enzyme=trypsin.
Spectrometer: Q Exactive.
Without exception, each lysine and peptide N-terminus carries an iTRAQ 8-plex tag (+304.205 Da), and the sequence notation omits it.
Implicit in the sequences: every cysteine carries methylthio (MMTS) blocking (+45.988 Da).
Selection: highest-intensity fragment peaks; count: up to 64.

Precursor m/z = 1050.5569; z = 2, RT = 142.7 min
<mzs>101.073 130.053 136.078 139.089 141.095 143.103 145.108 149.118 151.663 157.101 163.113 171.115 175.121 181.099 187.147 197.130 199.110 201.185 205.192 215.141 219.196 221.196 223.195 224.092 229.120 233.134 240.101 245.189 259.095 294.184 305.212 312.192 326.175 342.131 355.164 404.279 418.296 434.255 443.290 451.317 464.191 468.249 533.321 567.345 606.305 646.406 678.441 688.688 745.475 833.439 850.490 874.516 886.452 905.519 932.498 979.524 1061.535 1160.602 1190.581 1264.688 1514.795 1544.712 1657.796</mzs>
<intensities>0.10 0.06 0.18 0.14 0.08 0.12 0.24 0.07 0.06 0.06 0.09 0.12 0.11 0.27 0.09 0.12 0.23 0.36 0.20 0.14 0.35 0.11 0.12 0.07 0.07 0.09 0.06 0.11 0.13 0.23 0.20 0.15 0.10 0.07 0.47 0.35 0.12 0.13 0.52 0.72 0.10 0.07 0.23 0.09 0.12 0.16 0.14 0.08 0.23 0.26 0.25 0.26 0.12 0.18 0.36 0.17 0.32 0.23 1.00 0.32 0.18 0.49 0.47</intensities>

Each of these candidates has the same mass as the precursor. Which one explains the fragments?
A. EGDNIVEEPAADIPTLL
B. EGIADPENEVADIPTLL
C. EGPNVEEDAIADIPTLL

Answer A: EGDNIVEEPAADIPTLL. Count the b and y ions that match: 10 for A, 5 for B and 5 for C.

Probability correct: 99%
Peaks accounted for:
b8 1190.581
y4 443.290
b12 1544.712
b13 1657.796
int. PAAD 355.164
b6 932.498
b7 1061.535
b5 833.439
cleaved tag 305.212
int. IPT 312.192
b1 434.255
b3 606.305
y2 245.189